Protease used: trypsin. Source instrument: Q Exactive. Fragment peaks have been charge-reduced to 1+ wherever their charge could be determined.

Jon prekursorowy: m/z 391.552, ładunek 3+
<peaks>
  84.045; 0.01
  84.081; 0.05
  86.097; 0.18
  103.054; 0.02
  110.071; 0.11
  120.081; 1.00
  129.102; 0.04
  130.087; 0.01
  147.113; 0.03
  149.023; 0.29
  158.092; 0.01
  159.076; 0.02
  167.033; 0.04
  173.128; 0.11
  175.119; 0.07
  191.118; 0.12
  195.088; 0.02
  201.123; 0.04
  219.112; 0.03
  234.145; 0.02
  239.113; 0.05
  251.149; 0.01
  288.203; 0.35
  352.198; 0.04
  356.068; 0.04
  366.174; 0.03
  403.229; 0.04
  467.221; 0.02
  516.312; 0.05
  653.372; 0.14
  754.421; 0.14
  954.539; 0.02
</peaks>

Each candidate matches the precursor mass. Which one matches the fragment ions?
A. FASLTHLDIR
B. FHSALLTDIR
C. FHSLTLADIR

A

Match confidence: 0.99
Fragment assignments: L/I immonium at 86.097 | H immonium at 110.071 | F immonium at 120.081 | y(1)-NH3 at 158.092 | int. AS at 159.076 | int. SL-CO at 173.128 | y(1) at 175.119 | a(2) at 191.118 | int. SL at 201.123 | b(2) at 219.112 | int. TH at 239.113 | int. HL at 251.149 | y(2) at 288.203 | int. LTH at 352.198 | int. HLD at 366.174 | y(3) at 403.229 | int. THLD at 467.221 | y(4) at 516.312 | y(5) at 653.372 | y(6) at 754.421 | y(8) at 954.539